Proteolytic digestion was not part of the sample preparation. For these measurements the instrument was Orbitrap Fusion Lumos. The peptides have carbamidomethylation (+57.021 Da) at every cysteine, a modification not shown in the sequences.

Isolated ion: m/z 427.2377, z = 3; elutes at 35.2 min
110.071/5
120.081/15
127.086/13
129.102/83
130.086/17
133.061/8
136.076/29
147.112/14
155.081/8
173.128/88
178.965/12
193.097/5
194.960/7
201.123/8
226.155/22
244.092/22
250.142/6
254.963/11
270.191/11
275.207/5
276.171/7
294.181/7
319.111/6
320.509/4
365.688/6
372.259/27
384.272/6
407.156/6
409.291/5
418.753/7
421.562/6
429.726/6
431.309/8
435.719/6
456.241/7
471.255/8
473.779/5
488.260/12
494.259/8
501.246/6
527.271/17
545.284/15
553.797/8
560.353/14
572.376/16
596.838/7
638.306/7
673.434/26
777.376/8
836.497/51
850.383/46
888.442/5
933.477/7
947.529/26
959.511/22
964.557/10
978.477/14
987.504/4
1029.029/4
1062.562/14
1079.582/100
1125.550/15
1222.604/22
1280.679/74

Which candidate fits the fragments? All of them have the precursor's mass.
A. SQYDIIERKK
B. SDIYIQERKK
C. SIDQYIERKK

C

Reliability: secure
Ion assignments:
ion	m/z
y_1-H2O	129.102
y_1-NH3	130.086
imm(Y)	136.076
y_1	147.112
a_2	173.128
b_2	201.123
DQ internal	244.092
y_2	275.207
DQY internal	407.156
y_6++	418.753
precursor-NH3+++	421.562
y_3	431.309
y_7-H2O++	473.779
y_4	560.353
y_9++	596.838
y_5	673.434
y_6	836.497
y_7-NH3	947.529
y_7	964.557
y_8-NH3	1062.562
y_8	1079.582
Further peaks fit a co-eluting peptide: GPFKPDHYRY (3+), giving b_2 155.081, y_3 501.246, y_4 638.306, y_6 850.383, y_7 978.477, y_8 1125.550, y_9 1222.604